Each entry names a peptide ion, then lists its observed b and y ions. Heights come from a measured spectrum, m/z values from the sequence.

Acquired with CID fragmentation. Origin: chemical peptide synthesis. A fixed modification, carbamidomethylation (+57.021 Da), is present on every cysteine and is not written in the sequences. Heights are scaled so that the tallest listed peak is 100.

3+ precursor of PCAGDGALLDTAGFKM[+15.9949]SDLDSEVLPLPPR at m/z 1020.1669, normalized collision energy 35
```text
#1 329.13[6] = b3
#2 369.22[27] = y3
#3 386.15[5] = b4
#4 396.26[3] = y7(2+)
#5 460.78[3] = y8(2+)
#6 482.31[2] = y4
#7 501.18[41] = b5
#8 504.30[2] = y9(2+)
#9 558.20[5] = b6
#10 579.36[73] = y5
#11 618.35[3] = y11(2+)
#12 629.23[11] = b7
#13 675.87[3] = y12(2+)
#14 692.45[38] = y6
#15 719.38[3] = y13(2+)
#16 737.85[5] = b15(2+)
#17 742.32[14] = b8
#18 791.51[27] = y7
#19 792.90[8] = y14(2+)
#20 811.37[8] = b16(2+)
#21 855.40[20] = b9
#22 856.95[26] = y15(2+)
#23 912.40[18] = b18(2+)
#24 920.56[42] = y8
#25 930.48[18] = y16(2+)
#26 958.99[39] = y17(2+)
#27 968.94[20] = b19(2+)
#28 970.43[48] = b10
#29 994.51[38] = y18(2+)
#30 1007.59[65] = y9
#31 1026.46[5] = b20(2+)
#32 1045.04[61] = y19(2+)
#33 1071.48[11] = b11
#34 1102.55[29] = y20(2+)
#35 1122.62[29] = y10
#36 1134.49[12] = b22(2+)
#37 1142.51[15] = b12
#38 1159.09[33] = y21(2+)
#39 1184.03[20] = b23(2+)
#40 1199.54[9] = b13
#41 1215.63[39] = y22(2+)
#42 1235.70[41] = y11
#43 1240.57[29] = b24(2+)
#44 1251.15[9] = y23(2+)
#45 1279.66[100] = y24(2+)
#46 1337.18[18] = y25(2+)
#47 1345.64[30] = b26(2+)
#48 1346.60[27] = b14
#49 1350.73[17] = y12
#50 1365.69[55] = y26(2+)
#51 1394.16[5] = b27(2+)
#52 1401.20[91] = y27(2+)
#53 1437.76[17] = y13
#54 1442.69[8] = b28(2+)
#55 1474.70[11] = b15
#56 1481.22[8] = y28(2+)
#57 1584.79[12] = y14
#58 1621.73[2] = b16
#59 1708.77[2] = b17
#60 1712.89[3] = y15
#61 1859.96[2] = y16
```

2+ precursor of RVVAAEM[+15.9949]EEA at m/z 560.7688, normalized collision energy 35
```text
#1 219.10[2] = y2
#2 256.18[3] = b2
#3 348.14[2] = y3
#4 355.25[21] = b3
#5 387.20[2] = b7(2+)
#6 426.28[10] = b4
#7 451.72[14] = b8(2+)
#8 495.18[8] = y4
#9 497.32[24] = b5
#10 516.24[100] = b9(2+)
#11 624.22[10] = y5
#12 626.36[14] = b6
#13 695.26[4] = y6
#14 766.29[10] = y7
#15 773.40[11] = b7
#16 865.36[3] = y8
#17 902.44[14] = b8
```

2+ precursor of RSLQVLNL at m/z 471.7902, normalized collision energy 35
```text
#1 243.15[1] = b4(2+)
#2 244.14[2] = b2
#3 246.14[58] = y2
#4 349.22[34] = b6(2+)
#5 357.22[4] = b3
#6 359.23[30] = y3
#7 406.24[53] = b7(2+)
#8 458.30[19] = y4
#9 485.28[21] = b4
#10 584.35[56] = b5
#11 586.36[2] = y5
#12 697.44[100] = b6
#13 699.44[4] = y6
#14 811.48[36] = b7
```

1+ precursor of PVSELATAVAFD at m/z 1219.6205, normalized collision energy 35
```text
#1 413.20[5] = b4
#2 522.26[1] = y5
#3 526.29[8] = b5
#4 597.32[19] = b6
#5 623.30[2] = y6
#6 694.34[1] = y7
#7 698.37[13] = b7
#8 769.41[43] = b8
#9 807.42[2] = y8
#10 868.48[100] = b9
#11 939.51[93] = b10
#12 1023.50[3] = y10
#13 1086.58[88] = b11
```

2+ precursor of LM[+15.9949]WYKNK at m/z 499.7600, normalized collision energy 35
```text
#1 261.13[28] = b2
#2 369.70[7] = y5(2+)
#3 389.25[7] = y3
#4 443.22[29] = y6(2+)
#5 447.21[9] = b3
#6 552.31[17] = y4
#7 610.27[6] = b4
#8 738.39[100] = y5
#9 852.41[7] = b6
#10 885.43[3] = y6
```

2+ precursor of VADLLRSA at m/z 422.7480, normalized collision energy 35
```text
#1 171.11[25] = b2
#2 177.09[7] = y2
#3 286.14[19] = b3
#4 333.19[25] = y3
#5 334.71[8] = b6(2+)
#6 337.70[3] = y6(2+)
#7 373.21[3] = y7(2+)
#8 378.22[15] = b7(2+)
#9 399.22[32] = b4
#10 446.27[50] = y4
#11 512.31[13] = b5
#12 559.36[20] = y5
#13 668.41[15] = b6
#14 674.38[100] = y6
#15 745.42[12] = y7
#16 755.44[3] = b7
```

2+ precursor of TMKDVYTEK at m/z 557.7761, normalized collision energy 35
```text
#1 233.10[9] = b2
#2 276.16[3] = y2
#3 288.15[1] = b5(2+)
#4 361.19[3] = b3
#5 377.20[9] = y3
#6 377.68[2] = y6(2+)
#7 420.20[2] = b7(2+)
#8 441.73[100] = y7(2+)
#9 476.22[22] = b4
#10 484.72[3] = b8(2+)
#11 507.25[35] = y8(2+)
#12 540.27[35] = y4
#13 575.29[7] = b5
#14 639.33[31] = y5
#15 738.35[9] = b6
#16 754.36[83] = y6
#17 839.40[4] = b7
#18 882.46[98] = y7
#19 968.44[18] = b8
#20 1013.50[2] = y8
```